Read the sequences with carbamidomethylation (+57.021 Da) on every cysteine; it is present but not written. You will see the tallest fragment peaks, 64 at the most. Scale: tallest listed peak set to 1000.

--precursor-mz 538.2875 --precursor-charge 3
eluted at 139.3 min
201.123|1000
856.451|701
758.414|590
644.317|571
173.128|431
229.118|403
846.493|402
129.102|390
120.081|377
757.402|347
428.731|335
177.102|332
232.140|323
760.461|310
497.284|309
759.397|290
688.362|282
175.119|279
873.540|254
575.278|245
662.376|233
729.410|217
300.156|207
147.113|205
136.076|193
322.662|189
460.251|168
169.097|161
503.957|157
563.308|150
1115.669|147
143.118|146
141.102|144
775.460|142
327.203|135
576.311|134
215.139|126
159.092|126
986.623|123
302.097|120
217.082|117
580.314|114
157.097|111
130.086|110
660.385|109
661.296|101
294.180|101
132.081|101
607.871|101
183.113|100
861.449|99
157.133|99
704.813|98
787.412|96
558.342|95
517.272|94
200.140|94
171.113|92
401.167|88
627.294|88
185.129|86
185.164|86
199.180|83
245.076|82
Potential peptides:
1. RVPSGM(ox)LPALDLDGR 99%
Modifications: oxidation on M6; Explained intensity: 37%; Neutral mass: 1611.841 Da; Order not shown by the fragments: R1-G5, L12-D13
Peak identities:
- 120.081: b2-NH3++
- 175.119: y1
- 232.140: y2
- 300.156: int ALD
- 322.662: b6++
- 401.167: int DLDG
- 428.731: y8++
- 460.251: y4
- 497.284: b5
- 575.278: y5
- 627.294: b6-NH3
- 644.317: b6
- 688.362: y6
- 729.410: a7
- 757.402: b7
- 759.397: y7
- 856.451: y8

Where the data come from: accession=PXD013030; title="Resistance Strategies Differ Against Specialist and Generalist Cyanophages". Protease: trypsin. Acquired on Q Exactive with HCD.